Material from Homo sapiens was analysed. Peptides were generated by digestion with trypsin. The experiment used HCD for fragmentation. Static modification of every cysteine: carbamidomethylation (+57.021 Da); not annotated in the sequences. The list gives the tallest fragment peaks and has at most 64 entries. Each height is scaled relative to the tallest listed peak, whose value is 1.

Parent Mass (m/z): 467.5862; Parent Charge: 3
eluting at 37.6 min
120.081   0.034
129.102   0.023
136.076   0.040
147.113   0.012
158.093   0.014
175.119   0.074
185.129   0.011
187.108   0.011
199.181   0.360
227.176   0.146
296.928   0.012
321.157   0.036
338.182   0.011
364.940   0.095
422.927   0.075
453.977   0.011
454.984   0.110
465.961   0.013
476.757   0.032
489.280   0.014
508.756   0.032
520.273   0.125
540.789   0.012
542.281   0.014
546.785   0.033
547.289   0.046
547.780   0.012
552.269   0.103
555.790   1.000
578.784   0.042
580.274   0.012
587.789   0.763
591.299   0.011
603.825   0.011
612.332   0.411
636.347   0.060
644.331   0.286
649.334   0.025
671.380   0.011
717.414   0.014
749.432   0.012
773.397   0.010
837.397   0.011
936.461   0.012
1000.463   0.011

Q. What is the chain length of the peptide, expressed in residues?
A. The peptide is 11 residues long.

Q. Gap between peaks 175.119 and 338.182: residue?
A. Gap 163.063: tyrosine (Y), residue mass 163.063.

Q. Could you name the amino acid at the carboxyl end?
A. R (arginine).

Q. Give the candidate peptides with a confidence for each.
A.
  ILASFREM[+15.9949]VYR (confidence 99%)

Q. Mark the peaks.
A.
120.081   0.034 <F immonium>
129.102   0.023 <n/a>
136.076   0.040 <Y immonium>
147.113   0.012 <n/a>
158.093   0.014 <y1-17>
175.119   0.074 <y1>
185.129   0.011 <int LA>
187.108   0.011 <n/a>
199.181   0.360 <a2>
227.176   0.146 <b2>
296.928   0.012 <n/a>
321.157   0.036 <y2-17>
338.182   0.011 <y2>
364.940   0.095 <n/a>
422.927   0.075 <n/a>
453.977   0.011 <n/a>
454.984   0.110 <n/a>
465.961   0.013 <n/a>
476.757   0.032 <y7-64(2+)>
489.280   0.014 <n/a>
508.756   0.032 <y7(2+)>
520.273   0.125 <y8-64(2+)>
540.789   0.012 <n/a>
542.281   0.014 <n/a>
546.785   0.033 <n/a>
547.289   0.046 <n/a>
547.780   0.012 <n/a>
552.269   0.103 <y8(2+)>
555.790   1.000 <y9-64(2+)>
578.784   0.042 <y9-18(2+)>
580.274   0.012 <n/a>
587.789   0.763 <y9(2+)>
591.299   0.011 <n/a>
603.825   0.011 <n/a>
612.332   0.411 <y10-64(2+)>
636.347   0.060 <n/a>
644.331   0.286 <y10(2+)>
649.334   0.025 <y5-64>
671.380   0.011 <n/a>
717.414   0.014 <n/a>
749.432   0.012 <n/a>
773.397   0.010 <n/a>
837.397   0.011 <n/a>
936.461   0.012 <n/a>
1000.463   0.011 <n/a>

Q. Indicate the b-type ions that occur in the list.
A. b2.

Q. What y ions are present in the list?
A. y1, y2, y7, y8, y9 and y10.

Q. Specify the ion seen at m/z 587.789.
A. You are looking at y9(2+) at m/z 587.789, which corresponds to the last 9 residues (ASFREMVYR), charge 2+.